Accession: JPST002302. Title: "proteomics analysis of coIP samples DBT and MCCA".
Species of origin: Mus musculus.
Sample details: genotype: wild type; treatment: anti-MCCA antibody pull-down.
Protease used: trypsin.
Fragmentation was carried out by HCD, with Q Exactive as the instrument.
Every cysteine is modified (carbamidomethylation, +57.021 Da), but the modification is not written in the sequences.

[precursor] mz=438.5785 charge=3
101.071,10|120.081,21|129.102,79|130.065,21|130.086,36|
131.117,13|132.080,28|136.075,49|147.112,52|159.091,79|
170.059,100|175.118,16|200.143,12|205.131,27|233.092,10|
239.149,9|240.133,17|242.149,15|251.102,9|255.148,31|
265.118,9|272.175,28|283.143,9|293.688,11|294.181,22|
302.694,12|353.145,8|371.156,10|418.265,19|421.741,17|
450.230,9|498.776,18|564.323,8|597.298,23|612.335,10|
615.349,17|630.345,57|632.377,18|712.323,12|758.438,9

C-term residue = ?
K (lysine).

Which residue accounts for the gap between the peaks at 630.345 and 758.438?
The interval measures 128.093 and matches lysine (K), residue mass 128.095.

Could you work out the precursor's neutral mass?
Using (m/z − 1.00728) × 3, the mass is 1312.714 Da.

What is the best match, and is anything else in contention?
* WLQQKPDGTIK - firm, 99%

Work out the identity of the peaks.
147.112	y1+
418.265	y4+
630.345	y6+
758.438	y7+
564.323	y10++
129.102	y1-H2O+
130.086	y1-NH3+
612.335	y6-H2O+
498.776	y9-H2O++
272.175	a2+
371.156	int(PDGT)
101.071	immonium Q
159.091	immonium W

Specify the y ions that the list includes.
y1, y4, y6, y7 and y10.

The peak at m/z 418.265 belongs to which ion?
It is y4+ at m/z 418.265: the last 4 residues (GTIK), charge 1+.

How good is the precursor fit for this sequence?
Error -0.2 ppm vs. calculated m/z 438.5786.